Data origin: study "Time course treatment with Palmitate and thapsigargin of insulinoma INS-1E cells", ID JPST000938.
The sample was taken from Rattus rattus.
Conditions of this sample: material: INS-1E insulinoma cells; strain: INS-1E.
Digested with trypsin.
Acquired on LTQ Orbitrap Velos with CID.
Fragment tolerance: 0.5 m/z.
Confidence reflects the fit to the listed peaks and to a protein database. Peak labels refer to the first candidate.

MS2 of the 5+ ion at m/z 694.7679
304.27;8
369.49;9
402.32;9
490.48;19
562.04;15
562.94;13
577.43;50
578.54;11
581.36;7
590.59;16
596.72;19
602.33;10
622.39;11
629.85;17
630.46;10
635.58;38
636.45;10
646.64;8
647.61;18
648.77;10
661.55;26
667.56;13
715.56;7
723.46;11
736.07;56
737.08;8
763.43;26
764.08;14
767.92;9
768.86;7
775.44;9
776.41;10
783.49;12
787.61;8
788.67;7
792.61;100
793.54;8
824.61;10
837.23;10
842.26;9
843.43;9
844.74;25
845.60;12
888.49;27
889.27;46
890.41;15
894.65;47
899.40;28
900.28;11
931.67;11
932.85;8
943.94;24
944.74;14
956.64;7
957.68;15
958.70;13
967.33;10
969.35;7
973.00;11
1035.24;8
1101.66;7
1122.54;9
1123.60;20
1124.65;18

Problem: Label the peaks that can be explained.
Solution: 622.39 y5, 723.46 y6 +T, 736.07 y10²⁺, 792.61 y11²⁺ +I, 842.26 y12²⁺ +V, 899.40 y13²⁺ +D, 973.00 y14²⁺ +M[Oxidation], 776.41 b4, 889.27 b5 +I, 577.43 b7²⁺ +TY, 763.43 b11²⁺, 837.23 b12²⁺ +M[Oxidation], 894.65 b13²⁺ +D, 943.94 b14²⁺ +V, 969.35 b21³⁺, 304.27 y2-H2O, 1101.66 y17-H2O²⁺, 1035.24 b16-H2O²⁺, 661.55 b3 or b9²⁺, 890.41 b5+i

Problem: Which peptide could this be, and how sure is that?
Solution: [iTRAQ8plex]-VRTDITYPAGFM[Oxidation]DVISIDK[iTRAQ8plex]TGENFR (prob. 0.99)

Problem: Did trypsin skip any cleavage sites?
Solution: Missed cleavage count: 2; located after R2 and K19.